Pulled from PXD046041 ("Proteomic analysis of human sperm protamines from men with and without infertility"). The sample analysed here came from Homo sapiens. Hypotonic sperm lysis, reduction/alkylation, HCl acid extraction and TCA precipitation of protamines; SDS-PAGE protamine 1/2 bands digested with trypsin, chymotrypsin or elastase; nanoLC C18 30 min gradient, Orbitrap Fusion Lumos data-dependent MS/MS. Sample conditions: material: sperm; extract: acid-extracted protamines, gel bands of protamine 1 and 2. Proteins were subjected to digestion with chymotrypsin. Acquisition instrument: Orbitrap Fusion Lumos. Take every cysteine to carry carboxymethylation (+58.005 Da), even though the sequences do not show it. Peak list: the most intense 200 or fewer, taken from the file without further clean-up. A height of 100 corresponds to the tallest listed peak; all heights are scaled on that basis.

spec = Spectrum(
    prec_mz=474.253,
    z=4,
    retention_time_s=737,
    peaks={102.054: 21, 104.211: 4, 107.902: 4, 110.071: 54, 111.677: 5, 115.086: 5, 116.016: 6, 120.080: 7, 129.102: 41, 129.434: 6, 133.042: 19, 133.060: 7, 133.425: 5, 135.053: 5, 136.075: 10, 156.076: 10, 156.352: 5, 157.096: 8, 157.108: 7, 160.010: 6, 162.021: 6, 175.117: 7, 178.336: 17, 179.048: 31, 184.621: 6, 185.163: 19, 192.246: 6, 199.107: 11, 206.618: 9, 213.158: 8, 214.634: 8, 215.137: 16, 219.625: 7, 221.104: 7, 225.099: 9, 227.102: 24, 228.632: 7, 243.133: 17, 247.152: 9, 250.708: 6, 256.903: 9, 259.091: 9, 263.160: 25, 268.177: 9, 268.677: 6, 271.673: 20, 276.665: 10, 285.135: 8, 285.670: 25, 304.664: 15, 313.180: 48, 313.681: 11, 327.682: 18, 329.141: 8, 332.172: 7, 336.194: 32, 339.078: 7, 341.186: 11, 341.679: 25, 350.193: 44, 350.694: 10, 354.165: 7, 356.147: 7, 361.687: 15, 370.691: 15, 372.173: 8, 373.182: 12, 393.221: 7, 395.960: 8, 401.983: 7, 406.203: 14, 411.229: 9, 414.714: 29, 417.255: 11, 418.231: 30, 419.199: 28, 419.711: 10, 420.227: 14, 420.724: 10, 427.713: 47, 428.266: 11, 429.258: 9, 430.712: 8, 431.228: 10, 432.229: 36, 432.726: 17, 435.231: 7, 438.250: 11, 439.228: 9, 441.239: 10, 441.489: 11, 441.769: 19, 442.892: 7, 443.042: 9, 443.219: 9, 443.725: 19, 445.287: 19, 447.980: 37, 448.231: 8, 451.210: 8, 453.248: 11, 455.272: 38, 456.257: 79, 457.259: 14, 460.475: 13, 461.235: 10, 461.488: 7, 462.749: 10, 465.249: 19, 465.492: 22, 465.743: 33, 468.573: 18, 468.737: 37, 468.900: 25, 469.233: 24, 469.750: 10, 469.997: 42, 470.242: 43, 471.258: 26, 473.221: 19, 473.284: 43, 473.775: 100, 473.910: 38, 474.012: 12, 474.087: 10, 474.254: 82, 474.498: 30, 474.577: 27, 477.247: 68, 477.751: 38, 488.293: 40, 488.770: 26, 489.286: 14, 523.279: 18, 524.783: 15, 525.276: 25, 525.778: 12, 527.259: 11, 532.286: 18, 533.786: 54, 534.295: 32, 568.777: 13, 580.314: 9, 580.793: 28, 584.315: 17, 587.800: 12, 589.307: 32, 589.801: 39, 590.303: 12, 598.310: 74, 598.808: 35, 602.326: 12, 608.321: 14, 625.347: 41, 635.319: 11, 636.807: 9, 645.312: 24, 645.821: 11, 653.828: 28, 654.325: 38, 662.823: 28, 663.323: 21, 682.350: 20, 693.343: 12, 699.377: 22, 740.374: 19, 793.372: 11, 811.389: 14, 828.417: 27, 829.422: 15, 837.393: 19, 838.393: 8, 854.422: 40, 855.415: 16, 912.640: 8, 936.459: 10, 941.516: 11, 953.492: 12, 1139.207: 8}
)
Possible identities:
#1 KRTSPEELVNDHARKN (very high, 99%)
PTMs: none | Elemental formula: C78H132N28O27 | Calculated monoisotopic mass: 1892.9817 Da | Cleavages seen: 11 of 15 | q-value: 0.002 | Source protein: Sperm protein associated with the nucleus on the X chromosome D (SPANXD, Q9BXN6) | Protein positions: 60-75 | Peptide ends: one end was not made by the enzyme
What each peak is:
474.254	prec 4+
456.257	b4-NH3
598.310	y10 2+
477.247	y8 2+
110.071	imm. H
533.786	y9 2+
313.180	y5 2+
427.713	y7 2+
350.193	b6 2+
469.997	prec-NH3 4+
625.347	y5
488.293	y4
854.422	y7
589.801	y10-NH3 2+
654.325	y11-NH3 2+
477.751	y8 2+ isotope
455.272	b4-H2O
468.737	y8-NH3 2+
598.808	y10 2+ isotope
589.307	y15 3+
414.714	b7 2+
419.199	y7-NH3 2+
662.823	y11 2+
653.828	y11-H2O 2+
828.417	b7
471.258	b8 2+
285.670	b5 2+
341.679	b6-NH3 2+
525.276	y9-NH3 2+
227.102	internal PE
699.377	b6
663.323	y11 2+ isotope
102.054	imm. E
682.350	b6-NH3
837.393	y7-NH3
740.374	y6
185.163	internal LV-CO
243.133	internal EL
215.137	internal EL-CO
361.687	y6-H2O 2+
524.783	y9-H2O 2+
370.691	y6 2+
829.422	b7 isotope
304.664	y5-NH3 2+
406.203	b7-NH3 2+
457.259	b4-NH3 isotope
811.389	b7-NH3
608.321	y5-NH3
953.492	y8
525.778	y9-NH3 2+ isotope
590.303	y10-NH3 2+ isotope
417.255	y3
635.319	b11 2+
341.186	b6-H2O 2+
941.516	b8
199.107	internal PE-CO
313.681	y5 2+ isotope
936.459	y8-NH3
469.750	prec-H2O 4+
462.749	b8-NH3 2+
350.694	b6 2+ isotope
276.665	b5-H2O 2+
259.091	internal EE
268.177	b2-NH3
838.393	y7-NH3 isotope
372.173	internal EEL
213.158	internal LV
228.632	b4-NH3 2+
133.060	y1
354.165	internal EEL-H2O
184.621	b3-H2O 2+